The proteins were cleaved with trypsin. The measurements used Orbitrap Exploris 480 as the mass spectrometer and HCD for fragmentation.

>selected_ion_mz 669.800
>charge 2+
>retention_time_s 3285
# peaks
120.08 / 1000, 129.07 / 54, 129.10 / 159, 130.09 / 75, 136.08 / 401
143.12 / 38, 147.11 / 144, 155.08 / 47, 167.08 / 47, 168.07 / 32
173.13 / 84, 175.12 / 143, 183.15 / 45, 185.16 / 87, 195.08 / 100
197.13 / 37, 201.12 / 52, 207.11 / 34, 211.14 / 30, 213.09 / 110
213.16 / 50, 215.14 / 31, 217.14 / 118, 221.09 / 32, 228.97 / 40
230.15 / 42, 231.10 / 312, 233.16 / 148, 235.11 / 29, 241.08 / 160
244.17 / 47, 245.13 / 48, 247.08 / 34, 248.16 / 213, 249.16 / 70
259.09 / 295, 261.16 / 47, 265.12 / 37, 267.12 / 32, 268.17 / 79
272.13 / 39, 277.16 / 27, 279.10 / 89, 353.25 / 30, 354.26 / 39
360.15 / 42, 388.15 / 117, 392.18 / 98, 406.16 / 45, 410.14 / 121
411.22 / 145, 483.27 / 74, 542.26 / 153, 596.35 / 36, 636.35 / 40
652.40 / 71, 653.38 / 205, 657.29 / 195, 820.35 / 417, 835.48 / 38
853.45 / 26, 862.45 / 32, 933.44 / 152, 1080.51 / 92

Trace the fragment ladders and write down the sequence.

The neutral mass of the precursor (m/z 669.800, 2+) is 1337.585 Da.

From a start of water plus a proton (19.018), the y ions read from the C-terminal end:
y1 147.11: +128.09 = K
y2 248.16: +101.05 = T
y3 411.22: +163.06 = Y
y4 542.26: +131.04 = M
y5 657.29: +115.03 = D
y6 820.35: +163.06 = Y
y7 933.44: +113.09 = L/I
y8 1080.51: +147.07 = F
Subtract the last y ion from the whole peptide (MH+): 258.08 = perhaps E + E

Starting from a proton (1.007), the b series reads from the N-terminus:
b2 259.09: +258.08 = perhaps E + E
b3 406.16: +147.07 = F

Reading, N- to C-terminus: [258.08]FLYDMYTK (unresolved stretches are given as masses). Mass does not tell L from I, so L stands for either.

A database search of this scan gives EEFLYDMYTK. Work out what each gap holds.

258.08 Da is EE, whose residues add up to 258.085.
Total: 1337.585 Da calculated, 1337.585 Da from the precursor.

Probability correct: 0.99
Ion assignments: imm. F at 120.08, y1-H2O at 129.10, y1-NH3 at 130.09, imm. Y at 136.08, y1 at 147.11, y2-H2O at 230.15, a2 at 231.10, FL-CO internal at 233.16, b2-H2O at 241.08, DM internal at 247.08, y2 at 248.16, LY-CO internal at 249.16, b2 at 259.09, FL internal at 261.16, YT internal at 265.12, LY internal at 277.16, YD internal at 279.10, b3-H2O at 388.15, LYD internal at 392.18, b3 at 406.16, YDM internal at 410.14, y3 at 411.22, y4 at 542.26, y5 at 657.29, y6 at 820.35, y7 at 933.44, y8 at 1080.51